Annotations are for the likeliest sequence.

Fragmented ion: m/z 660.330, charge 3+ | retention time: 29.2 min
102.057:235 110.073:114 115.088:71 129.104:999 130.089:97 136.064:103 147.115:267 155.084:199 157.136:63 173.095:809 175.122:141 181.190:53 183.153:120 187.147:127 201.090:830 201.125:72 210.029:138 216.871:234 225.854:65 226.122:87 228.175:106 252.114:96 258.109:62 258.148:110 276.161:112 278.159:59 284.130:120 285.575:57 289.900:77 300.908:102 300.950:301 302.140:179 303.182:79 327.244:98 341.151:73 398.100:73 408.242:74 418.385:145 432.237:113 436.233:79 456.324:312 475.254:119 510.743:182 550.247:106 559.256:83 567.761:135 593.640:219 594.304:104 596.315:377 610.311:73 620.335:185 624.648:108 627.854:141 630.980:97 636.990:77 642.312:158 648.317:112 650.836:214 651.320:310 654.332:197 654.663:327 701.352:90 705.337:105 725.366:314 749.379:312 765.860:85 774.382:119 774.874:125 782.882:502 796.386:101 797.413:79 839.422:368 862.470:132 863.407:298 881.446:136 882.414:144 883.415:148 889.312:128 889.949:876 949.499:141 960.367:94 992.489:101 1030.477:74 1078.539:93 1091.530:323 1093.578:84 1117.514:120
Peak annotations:
102.06  E immonium
129.10  y1-18
130.09  y1-17
147.12  y1
173.10  a2
201.09  b2
258.15  y2-18
276.16  y2
284.13  b3-18
302.14  b3
475.25  y8(2+)
559.26  b10(2+)
620.34  y5
654.33  precursor-18(3+)
654.66  precursor-17(3+)
725.37  y12(2+)
749.38  y6
782.88  y13(2+)
839.42  y14(2+)
862.47  y7
881.45  y15-17(2+)
883.42  b8-18
889.95  y15(2+)
949.50  y8
1030.48  b9
1078.54  y9
1117.51  b10
Top hit: AETLDNKEESLESKEEK, secure, 99%
Chemical formula: C81H135N21O36; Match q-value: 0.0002; Protein match: Ribonuclease Y (rny, A0A1D2LR56); Precursor neutral mass: 1977.968 Da; Stretches of unproven order: A1-E2, N6-E8, S13-E15

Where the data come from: The sample: material: bacterial cells; medium: meat simulation medium; time: exponential growth phase. Digested with trypsin. Data were collected with HCD fragmentation on Q Exactive HF-X.